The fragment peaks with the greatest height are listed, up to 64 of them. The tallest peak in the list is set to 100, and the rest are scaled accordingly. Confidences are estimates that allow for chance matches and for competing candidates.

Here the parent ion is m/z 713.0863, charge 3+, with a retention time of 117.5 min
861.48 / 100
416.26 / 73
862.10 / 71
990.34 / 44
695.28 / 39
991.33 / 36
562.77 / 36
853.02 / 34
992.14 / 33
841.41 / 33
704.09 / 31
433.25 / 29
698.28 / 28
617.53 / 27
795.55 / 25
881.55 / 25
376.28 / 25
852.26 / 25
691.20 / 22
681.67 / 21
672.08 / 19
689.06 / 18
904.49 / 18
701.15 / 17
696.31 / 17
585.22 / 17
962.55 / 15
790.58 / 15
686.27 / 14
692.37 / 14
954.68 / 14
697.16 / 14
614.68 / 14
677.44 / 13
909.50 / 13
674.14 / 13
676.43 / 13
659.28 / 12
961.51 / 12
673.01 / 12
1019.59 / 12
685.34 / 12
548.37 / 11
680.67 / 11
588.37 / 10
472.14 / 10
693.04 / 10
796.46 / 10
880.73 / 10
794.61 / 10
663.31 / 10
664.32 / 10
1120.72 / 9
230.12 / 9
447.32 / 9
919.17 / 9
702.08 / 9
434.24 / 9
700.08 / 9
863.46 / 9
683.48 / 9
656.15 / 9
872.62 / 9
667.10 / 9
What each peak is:
mz,ion
861.48,y4 or y12^2
416.26,b2
617.53,y8^2
881.55,b13^2
376.28,y1
904.49,b6
962.55,y5
790.58,y3
676.43,b4
1019.59,y6
588.37,b9^2
1120.72,y7
919.17,y13^2
872.62,b13-18^2
Possible sequences:
1. (+229.16)-ADPYVEITGTAGK(+229.16)K(+229.16) | 99%
Modifications: a TMT 6/10/11-plex tag on the N-terminus, a TMT 6/10/11-plex tag on K13 and a TMT 6/10/11-plex tag on K14 | Error: -1.3 ppm | Matched intensity: 28% | Protein match: Deoxynucleoside triphosphate triphosphohydrolase SAMHD1 (Samhd1, Q60710) | Residues: 436-449 | Taxon: Mus musculus | Order taken from the database: P3-Y4, V5-E6, T10-A11, G12-K13

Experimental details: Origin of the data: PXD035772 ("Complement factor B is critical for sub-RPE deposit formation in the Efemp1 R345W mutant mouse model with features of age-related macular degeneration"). The sample was prepared from Mus musculus. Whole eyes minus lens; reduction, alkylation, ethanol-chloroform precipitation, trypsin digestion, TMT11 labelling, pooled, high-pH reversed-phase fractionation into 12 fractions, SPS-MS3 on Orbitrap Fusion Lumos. Proteolysis was carried out with trypsin. Acquisition: CID on Orbitrap Fusion Lumos. The fragment scans are low resolution (about ±0.5 m/z).